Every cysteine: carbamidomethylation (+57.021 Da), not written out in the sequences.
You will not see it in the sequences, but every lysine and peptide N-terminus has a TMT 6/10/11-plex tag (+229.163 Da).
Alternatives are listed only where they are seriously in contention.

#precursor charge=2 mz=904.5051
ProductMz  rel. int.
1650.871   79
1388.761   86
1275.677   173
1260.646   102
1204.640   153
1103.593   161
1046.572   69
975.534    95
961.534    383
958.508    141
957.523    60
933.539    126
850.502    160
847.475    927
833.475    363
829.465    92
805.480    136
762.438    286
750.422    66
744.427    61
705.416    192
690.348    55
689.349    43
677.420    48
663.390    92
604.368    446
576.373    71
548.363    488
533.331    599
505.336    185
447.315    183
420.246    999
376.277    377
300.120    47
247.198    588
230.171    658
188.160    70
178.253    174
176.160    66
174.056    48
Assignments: 230.171 is cleaved tag | 300.120 is int(PSD) | 376.277 is y1 | 420.246 is b1 | 447.315 is y2 | 505.336 is a2 | 533.331 is b2 | 548.363 is y3 | 576.373 is a3 | 604.368 is b3 | 663.390 is y4 | 677.420 is a4 | 705.416 is b4 | 744.427 is b5-H2O | 750.422 is y5 | 762.438 is b5 | 805.480 is a6 | 829.465 is y6-H2O | 833.475 is b6 | 847.475 is y6 | 933.539 is a7 | 957.523 is y7-H2O | 958.508 is y7-NH3 | 961.534 is b7 | 975.534 is y7 | 1046.572 is y8 | 1103.593 is y9 | 1204.640 is y10 | 1260.646 is b10 | 1275.677 is y11 | 1388.761 is y12
Sequence: W[Trp->Kynurenin]LATGAQPSDTAK [fairly high, 90%]
Elemental formula: C74[13C]8H132N18[15N]2O25 | Monoisotopic mass: 1806.9882 Da | Precursor error: +4.1 ppm | Matched intensity: 86% | Bond coverage: 12 of 12 | Stretches of unproven order: none

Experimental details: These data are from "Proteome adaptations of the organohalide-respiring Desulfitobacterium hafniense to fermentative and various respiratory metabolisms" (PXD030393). In terms of species, the sample is from Desulfitobacterium hafniense DCB-2. Sample details: strain: DCB-2; material: cells; extract: OFF-Gel peptide fraction; fraction: 04. Digestion enzyme: trypsin. Note that the data were acquired on Orbitrap Fusion Lumos with HCD fragmentation.